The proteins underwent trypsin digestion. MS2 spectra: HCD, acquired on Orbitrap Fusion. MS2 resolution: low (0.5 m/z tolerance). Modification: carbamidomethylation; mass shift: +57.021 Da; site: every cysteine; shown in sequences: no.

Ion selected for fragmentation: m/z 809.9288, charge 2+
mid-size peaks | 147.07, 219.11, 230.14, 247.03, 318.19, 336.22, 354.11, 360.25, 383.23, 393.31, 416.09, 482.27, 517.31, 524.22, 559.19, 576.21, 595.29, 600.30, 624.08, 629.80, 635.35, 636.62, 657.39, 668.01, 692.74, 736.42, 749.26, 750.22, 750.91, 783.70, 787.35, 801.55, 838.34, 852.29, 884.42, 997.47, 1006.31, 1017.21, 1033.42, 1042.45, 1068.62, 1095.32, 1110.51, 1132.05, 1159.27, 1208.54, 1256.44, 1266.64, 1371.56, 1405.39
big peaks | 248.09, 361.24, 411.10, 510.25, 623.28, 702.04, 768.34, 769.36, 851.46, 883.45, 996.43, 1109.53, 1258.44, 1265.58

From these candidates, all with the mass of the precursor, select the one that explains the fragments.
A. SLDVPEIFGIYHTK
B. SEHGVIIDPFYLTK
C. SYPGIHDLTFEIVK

B fits best. How many b and y ions does each candidate match? 4 for A, 21 for B and 6 for C.

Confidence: confident
Matched peaks:
y1	147.07
y2	248.09
y3	361.24
y4	524.22
y6	768.34
y7	883.45
y8	996.43
y9	1109.53
y10	1208.54
y11	1265.58
y12^2+	702.04
b3	354.11
b4	411.10
b5	510.25
b6	623.28
b7	736.42
b8	851.46
b11	1258.44
b11^2+	629.80
b12	1371.56
y2-H2O	230.14
b3-H2O	336.22
a5	482.27
a6	595.29
y6 isotope	769.36
b8 isotope	852.29
y7 isotope	884.42
y8 isotope	997.47
y9 isotope	1110.51
y11 isotope	1266.64